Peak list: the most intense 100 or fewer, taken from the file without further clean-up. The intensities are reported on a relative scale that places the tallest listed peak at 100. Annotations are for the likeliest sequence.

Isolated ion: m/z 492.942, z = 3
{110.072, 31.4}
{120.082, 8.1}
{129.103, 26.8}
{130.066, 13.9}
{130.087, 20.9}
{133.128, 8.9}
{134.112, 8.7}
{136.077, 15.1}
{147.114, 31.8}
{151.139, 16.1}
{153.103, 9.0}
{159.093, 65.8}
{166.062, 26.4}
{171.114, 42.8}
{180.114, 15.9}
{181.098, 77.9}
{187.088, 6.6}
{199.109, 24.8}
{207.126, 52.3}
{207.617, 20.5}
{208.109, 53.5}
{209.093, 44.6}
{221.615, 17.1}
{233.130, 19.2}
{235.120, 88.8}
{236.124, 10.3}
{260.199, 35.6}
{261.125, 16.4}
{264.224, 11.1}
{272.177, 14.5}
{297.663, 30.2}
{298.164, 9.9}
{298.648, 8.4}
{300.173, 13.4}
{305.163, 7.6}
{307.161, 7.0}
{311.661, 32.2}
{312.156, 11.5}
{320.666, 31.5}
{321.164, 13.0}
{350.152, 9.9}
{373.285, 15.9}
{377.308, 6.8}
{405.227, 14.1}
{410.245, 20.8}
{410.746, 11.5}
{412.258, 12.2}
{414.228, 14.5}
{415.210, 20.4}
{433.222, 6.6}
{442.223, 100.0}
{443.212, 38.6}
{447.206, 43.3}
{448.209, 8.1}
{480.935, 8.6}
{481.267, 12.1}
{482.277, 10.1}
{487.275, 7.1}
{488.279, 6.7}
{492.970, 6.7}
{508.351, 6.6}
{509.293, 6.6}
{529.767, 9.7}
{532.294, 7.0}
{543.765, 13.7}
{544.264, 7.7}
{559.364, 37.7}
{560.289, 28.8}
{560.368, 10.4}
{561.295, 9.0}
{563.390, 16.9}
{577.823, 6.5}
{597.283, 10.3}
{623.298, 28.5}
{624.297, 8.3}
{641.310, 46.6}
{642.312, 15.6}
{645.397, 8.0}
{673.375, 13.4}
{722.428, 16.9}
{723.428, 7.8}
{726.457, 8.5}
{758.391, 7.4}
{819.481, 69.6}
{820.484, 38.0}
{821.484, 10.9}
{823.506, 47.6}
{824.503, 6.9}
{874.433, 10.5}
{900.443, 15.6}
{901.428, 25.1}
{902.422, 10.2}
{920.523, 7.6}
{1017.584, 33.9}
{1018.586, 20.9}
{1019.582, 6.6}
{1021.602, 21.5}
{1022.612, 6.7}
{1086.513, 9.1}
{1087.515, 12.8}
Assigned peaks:
m/z 147.114: y1 +K
m/z 260.199: y2 +L
m/z 373.285: y3 +I
m/z 559.364: y4 +W
m/z 722.428: y5 +Y
m/z 819.481: y6 +P
m/z 410.245: y6^2
m/z 920.523: y7 +T
m/z 1017.584: y8 +P
m/z 509.293: y8^2
m/z 577.823: y9^2 +H
m/z 129.103: y1-H2O
m/z 130.087: y1-NH3
m/z 208.109: b2-H2O
m/z 209.093: b2-NH3
m/z 305.163: b3-H2O
m/z 442.223: b4-H2O
m/z 221.615: b4-H2O^2
m/z 641.310: b6-NH3
m/z 320.666: b6-H2O^2
m/z 900.443: b8-H2O
m/z 901.428: b8-NH3
m/z 1086.513: b9-H2O
m/z 1087.515: b9-NH3
m/z 543.765: b9-H2O^2
m/z 171.114: internal PT-CO
m/z 181.098: internal PT-H2O
m/z 199.109: internal PT
m/z 207.126: internal PH-CO
m/z 233.130: internal PY-CO
m/z 235.120: internal PH
m/z 261.125: internal PY
m/z 272.177: internal WI-CO
m/z 300.173: internal WI
m/z 350.152: internal YW
m/z 433.222: internal PHPT
m/z 447.206: internal PYW
m/z 560.289: internal PYWI
m/z 673.375: internal PYWIL
m/z 758.391: internal PTPYWI
m/z 110.072: imm H
m/z 136.077: imm Y
m/z 159.093: imm W
m/z 236.124: internal PH iso1
m/z 410.746: y6^2 iso1
m/z 448.209: internal PYW iso1
m/z 544.264: b9-H2O^2 iso1
m/z 560.368: y4 iso1
m/z 561.295: internal PYWI iso1
m/z 642.312: b6-NH3 iso1
m/z 723.428: y5 iso1
m/z 820.484: y6 iso1
m/z 821.484: y6 iso2
m/z 1018.586: y8 iso1
m/z 1019.582: y8 iso2
Sequence: QPPHPTPYWILK [99%]
Elemental formula: C73H105N17O16; Bond coverage: 9 of 11; Measured neutral mass: 1475.804 Da

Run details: Sample source (organism): Homo sapiens. Sample conditions: extract: whole proteome; method: triplex SILAC (light/medium/heavy), basic reversed-phase fractionation, Q Exactive; silac mix: light DMSO, medium lenalidomide 1 uM, heavy lenalidomide 10 uM; fraction: 17. Fragmentation: HCD.